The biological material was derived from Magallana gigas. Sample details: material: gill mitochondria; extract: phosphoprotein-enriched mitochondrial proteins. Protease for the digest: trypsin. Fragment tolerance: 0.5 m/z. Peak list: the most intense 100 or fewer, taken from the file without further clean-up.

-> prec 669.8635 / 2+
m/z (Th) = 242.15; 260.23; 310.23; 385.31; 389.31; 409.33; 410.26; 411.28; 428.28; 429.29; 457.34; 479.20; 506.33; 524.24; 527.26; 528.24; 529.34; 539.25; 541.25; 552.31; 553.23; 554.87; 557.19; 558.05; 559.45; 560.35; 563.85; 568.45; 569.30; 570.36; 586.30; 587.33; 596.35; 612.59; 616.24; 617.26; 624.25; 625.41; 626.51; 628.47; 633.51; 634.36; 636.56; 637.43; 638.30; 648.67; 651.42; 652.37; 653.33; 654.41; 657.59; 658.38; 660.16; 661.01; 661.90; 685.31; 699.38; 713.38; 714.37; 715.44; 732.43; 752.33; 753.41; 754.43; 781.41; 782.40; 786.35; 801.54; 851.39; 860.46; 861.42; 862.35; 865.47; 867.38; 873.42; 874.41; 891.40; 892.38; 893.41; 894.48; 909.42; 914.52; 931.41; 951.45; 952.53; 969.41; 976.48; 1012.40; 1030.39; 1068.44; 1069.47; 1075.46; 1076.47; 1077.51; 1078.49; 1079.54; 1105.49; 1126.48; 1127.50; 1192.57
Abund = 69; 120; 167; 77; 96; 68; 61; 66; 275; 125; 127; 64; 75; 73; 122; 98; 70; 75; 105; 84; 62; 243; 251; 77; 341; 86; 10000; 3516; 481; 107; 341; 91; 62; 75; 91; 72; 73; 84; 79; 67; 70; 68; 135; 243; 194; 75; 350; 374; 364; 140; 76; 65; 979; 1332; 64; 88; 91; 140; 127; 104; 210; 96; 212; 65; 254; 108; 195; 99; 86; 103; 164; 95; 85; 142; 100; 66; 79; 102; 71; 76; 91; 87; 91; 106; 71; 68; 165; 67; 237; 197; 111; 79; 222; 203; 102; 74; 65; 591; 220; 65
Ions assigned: 554.87: y_10-H2O^2; 563.85: y_10^2; 568.45: y_5-H2O; 586.30: y_5; 587.33: y_5 isotope; 661.01: precursor-H2O^2; 753.41: b_7; 754.43: b_7 isotope; 1126.48: y_10; 1127.50: y_10 isotope
Top hit: LVPDQSLPNDLK
Reliability: 0.85
Formula: C59H99N15O20
Precursor mass error: -5.0 ppm
Intensity explained: 58%
Cleavages seen: 2 of 11
Precursor neutral mass: 1337.712 Da
Order not fixed by the main ion series: L1-V2, P3-L7, P8-K12